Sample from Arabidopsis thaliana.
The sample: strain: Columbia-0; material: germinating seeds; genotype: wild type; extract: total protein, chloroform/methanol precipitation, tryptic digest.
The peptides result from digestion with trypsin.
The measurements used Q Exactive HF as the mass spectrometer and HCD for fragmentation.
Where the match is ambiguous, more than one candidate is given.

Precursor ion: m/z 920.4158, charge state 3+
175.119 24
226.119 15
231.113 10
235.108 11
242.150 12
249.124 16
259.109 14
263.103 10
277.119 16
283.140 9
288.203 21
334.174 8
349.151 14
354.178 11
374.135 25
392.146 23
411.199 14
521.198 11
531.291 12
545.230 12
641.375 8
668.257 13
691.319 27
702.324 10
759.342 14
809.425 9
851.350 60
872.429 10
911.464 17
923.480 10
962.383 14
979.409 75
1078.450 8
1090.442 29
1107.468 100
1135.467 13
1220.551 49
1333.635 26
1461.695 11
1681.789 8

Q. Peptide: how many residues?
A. It contains 22 residues.

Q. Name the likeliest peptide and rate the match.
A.
  EFDFEGPQQGYQLLQQC[Carbamidomethyl]C[Carbamidomethyl]NELR: 0.99

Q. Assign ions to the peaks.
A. [(175.119, "y1+"), (226.119, "internal-PQ"), (235.108, "internal-FD-CO"), (242.150, "internal-QL"), (249.124, "a2+"), (259.109, "b2-H2O+"), (263.103, "internal-FD"), (277.119, "b2+"), (283.140, "internal-GPQ"), (288.203, "y2+"), (349.151, "internal-QGY"), (354.178, "internal-PQQ"), (374.135, "b3-H2O+"), (392.146, "b3+"), (411.199, "internal-GPQQ"), (521.198, "b4-H2O+"), (531.291, "y4+"), (545.230, "y8-H2O++"), (668.257, "b5+"), (691.319, "y5+"), (702.324, "internal-PQQGYQ"), (851.350, "y6+"), (962.383, "y7-NH3+"), (979.409, "y7+"), (1078.450, "b9+"), (1090.442, "y8-NH3+"), (1107.468, "y8+"), (1135.467, "b10+"), (1220.551, "y9+"), (1333.635, "y10+"), (1461.695, "y11+"), (1681.789, "y13+")]

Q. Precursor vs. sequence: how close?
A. The computed m/z is 920.4111; the error is therefore +5.1 ppm.